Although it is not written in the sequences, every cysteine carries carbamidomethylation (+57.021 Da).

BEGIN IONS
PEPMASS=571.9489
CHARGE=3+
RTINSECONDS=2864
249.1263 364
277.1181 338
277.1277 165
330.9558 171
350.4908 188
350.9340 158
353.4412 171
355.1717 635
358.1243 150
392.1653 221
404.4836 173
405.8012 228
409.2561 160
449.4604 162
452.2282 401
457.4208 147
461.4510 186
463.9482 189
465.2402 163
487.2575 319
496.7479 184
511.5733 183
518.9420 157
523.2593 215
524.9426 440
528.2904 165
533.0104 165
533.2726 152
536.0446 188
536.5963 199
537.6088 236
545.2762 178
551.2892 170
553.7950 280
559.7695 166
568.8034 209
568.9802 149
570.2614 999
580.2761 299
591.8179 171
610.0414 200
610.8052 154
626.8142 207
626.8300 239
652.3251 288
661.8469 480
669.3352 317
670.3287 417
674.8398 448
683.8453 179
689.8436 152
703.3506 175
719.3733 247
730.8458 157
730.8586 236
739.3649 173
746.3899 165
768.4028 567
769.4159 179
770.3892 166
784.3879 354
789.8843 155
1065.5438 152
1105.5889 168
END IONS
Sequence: FENAFLSHVVSQHQA
How sure: 0.99
Modifications: none
Molecular formula: C77H112N22O23
Theoretical neutral mass: 1712.8271 Da
Precursor error: -1.3 ppm
Matched intensity: 30%
Bond coverage: 8 of 14
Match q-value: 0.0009
Protein: ATP synthase F(1) complex subunit alpha, mitochondrial (ATP5F1A, P25705)
Species: Homo sapiens
Observed mass: 1712.825 Da
Residues the ladder does not order: F1-E2, N3-A4, S7-H8, S11-Q12, H13-A15
Peak labels: a2+ (249.1263), b2+ (277.1181), y3+ (355.1717), int. VSQH (452.2282), y9++ (496.7479), b9++ (523.2593), y5+ (570.2614), y11++ (626.8300), y6+ (669.3352), y13++ (719.3733), y7+ (768.4028), y10+ (1105.5889)

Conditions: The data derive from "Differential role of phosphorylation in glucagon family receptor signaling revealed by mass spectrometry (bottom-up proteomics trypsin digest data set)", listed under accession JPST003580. The sample was prepared from Homo sapiens. Experimental condition: strain: FreeStyle 293-F; material: cells; treatment: vehicle (DMSO); time: 10 min. Protease for the digest: trypsin.